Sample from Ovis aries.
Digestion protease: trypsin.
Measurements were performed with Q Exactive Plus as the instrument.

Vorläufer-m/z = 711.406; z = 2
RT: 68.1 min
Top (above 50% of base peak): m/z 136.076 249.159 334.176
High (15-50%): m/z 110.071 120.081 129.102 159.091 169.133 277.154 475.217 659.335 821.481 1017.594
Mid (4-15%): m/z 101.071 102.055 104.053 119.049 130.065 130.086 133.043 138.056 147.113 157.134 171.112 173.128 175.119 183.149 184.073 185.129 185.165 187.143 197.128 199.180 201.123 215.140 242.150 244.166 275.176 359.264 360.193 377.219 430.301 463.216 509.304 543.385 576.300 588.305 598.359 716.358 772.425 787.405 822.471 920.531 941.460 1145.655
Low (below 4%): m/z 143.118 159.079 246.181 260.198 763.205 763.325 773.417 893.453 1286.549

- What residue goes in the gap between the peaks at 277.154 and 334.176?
  Spacing 57.022 -> glycine (G), residue mass 57.021.

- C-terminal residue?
  K, lysine.

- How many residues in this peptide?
  Length: 13 residues.

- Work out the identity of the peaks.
  y_1 147.113; y_2 246.181; y_3 359.264; y_4 430.301; y_5 543.385; y_7 821.481; y_9 1017.594; y_9++ 509.304; y_11 1145.655; b_2 277.154; b_3 334.176; y_1-H2O 129.102; y_1-NH3 130.086; a_2 249.159; int. LG-CO 143.118; int. IA-CO 157.134; int. PV-CO 169.133; int. LG 171.112; int. IA 185.129; int. PV 197.128; int. LGA 242.150; int. PVY 360.193; int. YDIA 463.216; int. PVYD 475.217; int. PVYDI 588.305; int. PVYDIA 659.335; immonium Y 136.076

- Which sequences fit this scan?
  {"YLGAPVYDIALVK": "high"}

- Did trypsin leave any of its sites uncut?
  None.

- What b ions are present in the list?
  b2 and b3.